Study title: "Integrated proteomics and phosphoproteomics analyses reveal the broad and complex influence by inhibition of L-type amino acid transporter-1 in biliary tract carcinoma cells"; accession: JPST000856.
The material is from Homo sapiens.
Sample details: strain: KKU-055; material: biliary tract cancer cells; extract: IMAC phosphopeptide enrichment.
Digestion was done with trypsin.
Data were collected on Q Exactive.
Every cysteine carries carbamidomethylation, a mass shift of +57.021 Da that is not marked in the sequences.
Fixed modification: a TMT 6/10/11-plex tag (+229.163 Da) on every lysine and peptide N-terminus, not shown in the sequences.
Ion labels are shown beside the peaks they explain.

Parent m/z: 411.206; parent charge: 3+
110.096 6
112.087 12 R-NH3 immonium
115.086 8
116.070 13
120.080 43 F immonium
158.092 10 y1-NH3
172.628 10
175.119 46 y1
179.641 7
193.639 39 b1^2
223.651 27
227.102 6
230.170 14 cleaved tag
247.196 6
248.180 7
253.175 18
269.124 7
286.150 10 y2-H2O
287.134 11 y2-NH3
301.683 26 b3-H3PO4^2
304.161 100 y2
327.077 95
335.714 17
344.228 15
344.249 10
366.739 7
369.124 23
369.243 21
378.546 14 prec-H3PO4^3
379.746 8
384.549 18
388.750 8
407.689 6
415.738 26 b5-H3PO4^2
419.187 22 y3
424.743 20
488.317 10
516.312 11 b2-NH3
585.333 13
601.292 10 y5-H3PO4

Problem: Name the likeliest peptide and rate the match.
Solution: RFS(+79.97)LDER
Probability correct: 0.99

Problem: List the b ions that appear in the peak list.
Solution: b1.